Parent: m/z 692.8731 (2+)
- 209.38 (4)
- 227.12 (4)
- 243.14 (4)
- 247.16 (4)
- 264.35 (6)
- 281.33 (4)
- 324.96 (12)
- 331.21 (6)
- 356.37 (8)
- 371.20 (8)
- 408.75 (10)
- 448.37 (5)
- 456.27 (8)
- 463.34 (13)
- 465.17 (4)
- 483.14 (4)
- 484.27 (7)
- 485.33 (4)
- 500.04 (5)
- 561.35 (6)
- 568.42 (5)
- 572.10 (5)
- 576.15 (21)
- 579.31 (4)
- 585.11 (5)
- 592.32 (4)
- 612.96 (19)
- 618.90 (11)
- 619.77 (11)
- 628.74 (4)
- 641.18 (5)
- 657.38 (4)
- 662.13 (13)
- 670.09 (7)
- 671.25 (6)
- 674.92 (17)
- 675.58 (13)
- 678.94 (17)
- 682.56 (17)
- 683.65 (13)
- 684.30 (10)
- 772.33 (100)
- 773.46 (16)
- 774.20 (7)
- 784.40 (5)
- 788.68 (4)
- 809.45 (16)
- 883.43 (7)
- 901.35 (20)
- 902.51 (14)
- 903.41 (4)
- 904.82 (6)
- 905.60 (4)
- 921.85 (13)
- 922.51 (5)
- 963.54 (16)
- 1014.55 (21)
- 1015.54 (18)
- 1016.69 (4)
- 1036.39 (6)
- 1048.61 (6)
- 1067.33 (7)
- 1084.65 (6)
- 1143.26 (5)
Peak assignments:
331.21 → y3-NH3
371.20 → b4
456.27 → a5
463.34 → y4
484.27 → b5
576.15 → y5
657.38 → y6-H2O
675.58 → y6
772.33 → y7
773.46 → y7 M+1
809.45 → b8
883.43 → y8-H2O
901.35 → y8
902.51 → y8 M+1
922.51 → b9
1014.55 → y9
Possible peptides:
#1 GALQ[+0.9840]IQ[+0.9840]PVLDNSK: 0.95
Molecular formula: C60H101N15O22; Theoretical neutral mass: 1383.7246 Da; Intensity explained: 43%; Bond coverage: 6 of 12; From protein: Carbohydrate-binding module family 13 protein (M408DRAFT_26567, A0A0C2WEV1); Residues: 27-39; Organism: Serendipita vermifera; Precursor neutral mass: 1383.732 Da; Order taken from the database: G1-Q4, D10-K13

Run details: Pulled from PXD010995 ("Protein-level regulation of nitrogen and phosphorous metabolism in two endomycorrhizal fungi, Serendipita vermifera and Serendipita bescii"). Species sampled: Serendipita vermifera MAFF 305830. The sample: method: 2D LC-MS/MS, LTQ Orbitrap. Proteolysis was carried out with trypsin. MS2 resolution: low (0.5 m/z tolerance).